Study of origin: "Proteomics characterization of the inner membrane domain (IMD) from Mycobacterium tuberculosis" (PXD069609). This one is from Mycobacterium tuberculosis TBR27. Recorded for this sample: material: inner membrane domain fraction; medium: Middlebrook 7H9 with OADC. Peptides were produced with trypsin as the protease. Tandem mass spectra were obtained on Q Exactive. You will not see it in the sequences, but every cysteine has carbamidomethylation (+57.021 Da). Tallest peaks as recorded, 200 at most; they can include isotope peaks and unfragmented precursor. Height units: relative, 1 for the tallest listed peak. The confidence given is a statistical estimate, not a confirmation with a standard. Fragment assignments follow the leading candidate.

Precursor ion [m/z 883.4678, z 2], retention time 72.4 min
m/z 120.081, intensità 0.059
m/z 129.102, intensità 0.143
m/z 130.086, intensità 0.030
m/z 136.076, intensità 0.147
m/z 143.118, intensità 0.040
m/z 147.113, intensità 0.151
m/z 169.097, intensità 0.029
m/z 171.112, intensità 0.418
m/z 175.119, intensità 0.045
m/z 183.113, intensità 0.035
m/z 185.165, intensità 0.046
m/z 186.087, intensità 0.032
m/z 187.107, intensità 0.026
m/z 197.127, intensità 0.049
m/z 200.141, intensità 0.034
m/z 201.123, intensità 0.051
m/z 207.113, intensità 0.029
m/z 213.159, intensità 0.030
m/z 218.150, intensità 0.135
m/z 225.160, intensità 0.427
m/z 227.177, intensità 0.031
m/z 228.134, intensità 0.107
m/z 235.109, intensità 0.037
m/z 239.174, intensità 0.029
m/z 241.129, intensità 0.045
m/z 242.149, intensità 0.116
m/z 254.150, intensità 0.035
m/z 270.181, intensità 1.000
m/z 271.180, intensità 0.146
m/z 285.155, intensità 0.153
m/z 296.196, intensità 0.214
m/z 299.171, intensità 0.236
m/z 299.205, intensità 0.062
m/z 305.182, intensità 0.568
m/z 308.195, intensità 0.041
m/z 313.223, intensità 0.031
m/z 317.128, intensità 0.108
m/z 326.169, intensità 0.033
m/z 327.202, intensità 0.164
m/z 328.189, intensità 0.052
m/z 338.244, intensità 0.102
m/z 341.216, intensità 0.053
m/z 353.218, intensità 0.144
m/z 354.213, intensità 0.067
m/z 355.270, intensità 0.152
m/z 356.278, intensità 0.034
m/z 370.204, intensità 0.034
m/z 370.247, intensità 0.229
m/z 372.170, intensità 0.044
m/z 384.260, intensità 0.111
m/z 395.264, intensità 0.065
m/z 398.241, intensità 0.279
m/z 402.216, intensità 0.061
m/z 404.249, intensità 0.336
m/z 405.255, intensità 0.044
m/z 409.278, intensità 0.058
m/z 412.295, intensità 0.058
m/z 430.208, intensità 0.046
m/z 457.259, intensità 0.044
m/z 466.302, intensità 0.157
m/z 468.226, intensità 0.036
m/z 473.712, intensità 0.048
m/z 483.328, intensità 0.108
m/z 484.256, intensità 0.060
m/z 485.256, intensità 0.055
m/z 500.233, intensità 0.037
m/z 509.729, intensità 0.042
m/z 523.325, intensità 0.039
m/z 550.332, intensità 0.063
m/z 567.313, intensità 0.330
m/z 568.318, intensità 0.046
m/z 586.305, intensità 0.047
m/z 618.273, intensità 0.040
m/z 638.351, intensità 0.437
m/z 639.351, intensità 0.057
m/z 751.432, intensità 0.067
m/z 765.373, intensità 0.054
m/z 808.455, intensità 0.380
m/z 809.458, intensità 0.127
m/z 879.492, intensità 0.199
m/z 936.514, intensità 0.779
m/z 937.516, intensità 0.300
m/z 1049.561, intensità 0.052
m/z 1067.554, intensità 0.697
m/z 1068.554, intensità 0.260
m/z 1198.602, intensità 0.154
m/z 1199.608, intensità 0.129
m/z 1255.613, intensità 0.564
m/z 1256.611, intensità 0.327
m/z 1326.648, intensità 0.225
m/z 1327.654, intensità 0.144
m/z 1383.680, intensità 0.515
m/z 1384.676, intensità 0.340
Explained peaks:
m/z 147.11: y_1 +K
m/z 218.15: y_2 +A
m/z 305.18: y_3 +S
m/z 404.25: y_4 +V
m/z 567.31: y_5 +Y
m/z 638.35: y_6 +A
m/z 751.43: y_7 +I
m/z 808.46: y_8 +G
m/z 879.49: y_9 +A
m/z 936.51: y_10 +G
m/z 1067.55: y_11 +M
m/z 1198.60: y_12 +M
m/z 1255.61: y_13 +G
m/z 1326.65: y_14 +A
m/z 1383.68: y_15 +G
m/z 171.11: b_2 +IG
m/z 270.18: b_3 +V
m/z 129.10: y_1-H2O
m/z 130.09: y_1-NH3
m/z 200.14: y_2-H2O
m/z 201.12: y_2-NH3
m/z 550.33: b_7-H2O
m/z 143.12: a_2
m/z 169.10: int(VS-H2O)
m/z 185.17: int(VL-CO)
m/z 186.09: int(GAG)
m/z 187.11: int(VS)
m/z 207.11: int(AY-CO)
m/z 213.16: int(VL)
m/z 235.11: int(AY)
m/z 242.15: int(LGA)
m/z 299.17: int(LGAG)
m/z 317.13: int(GAGM)
m/z 327.20: int(GVLG)
m/z 341.22: int(VLGA)
m/z 136.08: Y immonium
m/z 271.18: b_3 isotope
m/z 405.26: y_4 isotope
m/z 568.32: y_5 isotope
m/z 639.35: y_6 isotope
m/z 809.46: y_8 isotope
m/z 937.52: y_10 isotope
m/z 1068.55: y_11 isotope
m/z 1199.61: y_12 isotope
m/z 1256.61: y_13 isotope
m/z 1327.65: y_14 isotope
m/z 1384.68: y_15 isotope
Leading candidate: IGVLGAGMMGAGIAYVSAK
P(correct): 99%
Close rivals: none close
Cleavages seen: 17 of 18
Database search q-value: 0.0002